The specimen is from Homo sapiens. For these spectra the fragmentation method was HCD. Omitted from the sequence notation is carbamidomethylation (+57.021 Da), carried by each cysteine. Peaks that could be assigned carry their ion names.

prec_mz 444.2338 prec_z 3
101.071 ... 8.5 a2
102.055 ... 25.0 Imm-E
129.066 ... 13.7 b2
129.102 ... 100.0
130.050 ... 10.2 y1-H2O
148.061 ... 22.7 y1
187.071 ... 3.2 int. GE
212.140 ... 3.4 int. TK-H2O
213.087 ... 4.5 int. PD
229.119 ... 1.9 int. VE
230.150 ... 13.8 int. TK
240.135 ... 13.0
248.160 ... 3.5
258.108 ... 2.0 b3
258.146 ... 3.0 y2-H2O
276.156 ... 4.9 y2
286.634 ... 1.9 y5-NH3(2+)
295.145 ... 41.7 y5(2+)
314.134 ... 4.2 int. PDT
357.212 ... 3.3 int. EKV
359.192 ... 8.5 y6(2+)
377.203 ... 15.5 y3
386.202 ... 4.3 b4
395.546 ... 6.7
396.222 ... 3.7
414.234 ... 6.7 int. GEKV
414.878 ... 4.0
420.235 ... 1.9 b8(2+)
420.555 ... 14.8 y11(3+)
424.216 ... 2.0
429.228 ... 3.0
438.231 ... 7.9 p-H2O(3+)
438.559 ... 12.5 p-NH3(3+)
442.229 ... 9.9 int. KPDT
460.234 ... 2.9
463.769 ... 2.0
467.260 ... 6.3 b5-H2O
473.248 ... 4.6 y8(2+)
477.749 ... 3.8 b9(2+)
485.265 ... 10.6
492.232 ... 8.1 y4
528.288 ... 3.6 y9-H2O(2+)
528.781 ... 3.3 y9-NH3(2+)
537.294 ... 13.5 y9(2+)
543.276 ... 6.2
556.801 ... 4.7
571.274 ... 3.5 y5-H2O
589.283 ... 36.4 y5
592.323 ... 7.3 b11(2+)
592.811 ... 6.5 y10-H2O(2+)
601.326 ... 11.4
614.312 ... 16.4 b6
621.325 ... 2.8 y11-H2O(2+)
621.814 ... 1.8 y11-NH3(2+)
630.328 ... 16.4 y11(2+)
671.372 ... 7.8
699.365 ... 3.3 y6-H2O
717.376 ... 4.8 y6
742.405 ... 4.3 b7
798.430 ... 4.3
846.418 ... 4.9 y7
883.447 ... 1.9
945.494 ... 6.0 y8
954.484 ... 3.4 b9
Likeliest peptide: AGEKVEKPDTKE (almost certain, 99%)
Mods: none
Monoisotopic mass: 1329.6776 Da
Matched intensity: 69%
Cleavages seen: 11 of 11
Observed mass: 1329.680 Da
Residues whose order the peaks leave open: none